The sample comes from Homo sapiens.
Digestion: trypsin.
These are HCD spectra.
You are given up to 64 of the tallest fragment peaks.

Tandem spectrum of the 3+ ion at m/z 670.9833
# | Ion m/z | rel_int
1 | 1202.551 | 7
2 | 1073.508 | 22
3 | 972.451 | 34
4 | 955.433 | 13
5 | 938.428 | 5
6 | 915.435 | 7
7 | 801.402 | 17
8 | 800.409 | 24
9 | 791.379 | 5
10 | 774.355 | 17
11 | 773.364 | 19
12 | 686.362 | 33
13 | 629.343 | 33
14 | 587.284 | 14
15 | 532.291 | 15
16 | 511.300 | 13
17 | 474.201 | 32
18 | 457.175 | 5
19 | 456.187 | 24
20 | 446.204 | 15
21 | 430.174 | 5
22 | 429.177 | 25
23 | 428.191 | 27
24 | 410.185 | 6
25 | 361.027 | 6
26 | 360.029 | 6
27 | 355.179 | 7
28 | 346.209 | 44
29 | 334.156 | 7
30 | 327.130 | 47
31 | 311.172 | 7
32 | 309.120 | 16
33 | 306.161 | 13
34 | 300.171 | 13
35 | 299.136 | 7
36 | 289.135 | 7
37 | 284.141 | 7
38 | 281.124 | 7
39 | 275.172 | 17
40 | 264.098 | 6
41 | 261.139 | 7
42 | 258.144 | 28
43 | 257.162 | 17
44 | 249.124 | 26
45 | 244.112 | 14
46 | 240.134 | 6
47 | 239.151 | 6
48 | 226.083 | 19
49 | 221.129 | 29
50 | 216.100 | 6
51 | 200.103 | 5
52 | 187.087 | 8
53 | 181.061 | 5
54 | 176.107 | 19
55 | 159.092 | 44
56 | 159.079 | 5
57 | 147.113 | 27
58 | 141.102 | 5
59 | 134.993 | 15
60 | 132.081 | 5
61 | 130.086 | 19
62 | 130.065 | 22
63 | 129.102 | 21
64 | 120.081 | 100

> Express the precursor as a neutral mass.
Taking the proton mass 1.00728 off the m/z and then multiplying by 3 gives 2009.928 Da.

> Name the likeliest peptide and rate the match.
ENTFLWFTGDNGPWAQK (very high)

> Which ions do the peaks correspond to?
120.081 is imm(F), 129.102 is y1-H2O, 130.086 is y1-NH3, 147.113 is y1, 159.079 is TG internal, 159.092 is imm(W), 200.103 is AQ internal, 216.100 is a2, 221.129 is TF-CO internal, 226.083 is b2-H2O, 249.124 is TF internal, 257.162 is y2-H2O, 258.144 is y2-NH3, 275.172 is y2, 284.141 is PW internal, 300.171 is LW internal, 306.161 is WF-CO internal, 327.130 is b3-H2O, 334.156 is WF internal, 346.209 is y3, 355.179 is PWA internal, 474.201 is b4-H2O, 532.291 is y4, 587.284 is b5-H2O, 629.343 is y5, 686.362 is y6, 773.364 is b6-H2O, 774.355 is b6-NH3, 791.379 is b6, 800.409 is y7, 915.435 is y8, 938.428 is b7, 955.433 is y9-NH3, 972.451 is y9, 1073.508 is y10, 1202.551 is y11-H2O

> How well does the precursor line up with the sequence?
Error +0.4 ppm vs. calculated m/z 670.9830.

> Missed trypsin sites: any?
Zero.

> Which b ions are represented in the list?
b6 and b7.